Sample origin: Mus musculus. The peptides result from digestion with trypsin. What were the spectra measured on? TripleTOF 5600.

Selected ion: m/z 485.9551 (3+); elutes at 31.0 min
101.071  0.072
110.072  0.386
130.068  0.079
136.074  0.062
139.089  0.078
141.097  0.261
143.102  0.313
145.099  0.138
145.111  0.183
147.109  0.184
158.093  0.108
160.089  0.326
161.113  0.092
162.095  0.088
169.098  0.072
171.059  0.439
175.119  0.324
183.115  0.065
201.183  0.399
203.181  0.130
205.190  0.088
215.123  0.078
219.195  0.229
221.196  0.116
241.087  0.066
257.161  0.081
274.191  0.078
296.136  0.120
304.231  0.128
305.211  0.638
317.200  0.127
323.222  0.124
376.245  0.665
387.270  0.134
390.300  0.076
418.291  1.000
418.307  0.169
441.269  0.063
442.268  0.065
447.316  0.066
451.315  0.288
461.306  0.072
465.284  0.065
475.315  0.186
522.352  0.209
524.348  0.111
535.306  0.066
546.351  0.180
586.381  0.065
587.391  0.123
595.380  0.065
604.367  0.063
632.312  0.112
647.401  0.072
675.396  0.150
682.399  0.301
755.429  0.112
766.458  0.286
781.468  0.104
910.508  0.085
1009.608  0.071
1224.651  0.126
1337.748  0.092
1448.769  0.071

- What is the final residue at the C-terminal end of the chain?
  R, arginine.

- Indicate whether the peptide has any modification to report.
  Yes. Modification(s): an iTRAQ 8-plex tag on the N-terminus.

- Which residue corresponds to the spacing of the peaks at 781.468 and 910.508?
  Subtraction gives 129.040, which matches the residue mass of glutamate (E) (129.043).

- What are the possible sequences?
  - (+304.21)-LQEVSAHLVR [99%]

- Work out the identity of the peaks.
  b1 at 418.291, tag ion at 305.211, imm H at 110.072, y1 at 175.119, y6 at 682.399, b2 at 546.351, b3 at 675.396, y3 at 387.270, internal SAH at 296.136, y1-NH3 at 158.093, y7 at 781.468, y8 at 910.508, y2-NH3 at 257.161, y2 at 274.191, a1 at 390.300, imm Q at 101.071, a3 at 647.401, b7^2 at 535.306

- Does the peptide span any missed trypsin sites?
  No missed sites.

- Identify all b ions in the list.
  b1, b2, b3 and b7.